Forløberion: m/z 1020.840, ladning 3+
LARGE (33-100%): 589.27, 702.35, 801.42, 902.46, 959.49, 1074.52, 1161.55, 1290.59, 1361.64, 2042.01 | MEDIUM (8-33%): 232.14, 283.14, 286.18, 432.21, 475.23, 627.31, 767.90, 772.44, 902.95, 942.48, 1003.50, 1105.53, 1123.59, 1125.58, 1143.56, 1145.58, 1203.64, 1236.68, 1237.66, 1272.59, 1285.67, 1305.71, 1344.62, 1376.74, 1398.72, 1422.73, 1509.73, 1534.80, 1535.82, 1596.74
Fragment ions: 232.14 [y2], 475.23 [y4], 589.27 [y5], 702.35 [y6], 801.42 [y7], 959.49 [y9], 1074.52 [y10], 1161.55 [y11], 1290.59 [y12], 1361.64 [y13], 286.18 [b3], 1123.59 [b10], 1236.68 [b11], 1272.59 [y12-H2O], 1305.71 [b12-H2O], 1376.74 [b13-H2O], 1534.80 [b15-H2O], 767.90 [b15-H2O++]
Rank 1: TAIMDK[Carbamyl]AHLVLSAASFAESDGTVINNEGR - strong, 90%
Modified residues: carbamylation on K6; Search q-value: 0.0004; Measured neutral mass: 3059.498 Da

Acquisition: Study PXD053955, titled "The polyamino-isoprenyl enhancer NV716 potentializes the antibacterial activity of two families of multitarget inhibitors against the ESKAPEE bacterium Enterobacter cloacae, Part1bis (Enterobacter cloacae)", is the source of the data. The sample was obtained from Enterobacter cloacae. Recorded for this sample: strain: ATCC 23355; material: cell lysate; extract: streptavidin enrichment of click-labelled proteins. Protease: trypsin. Instrument used: Q Exactive Plus. Fragments with a clear isotope pattern were recalculated as singly charged ions.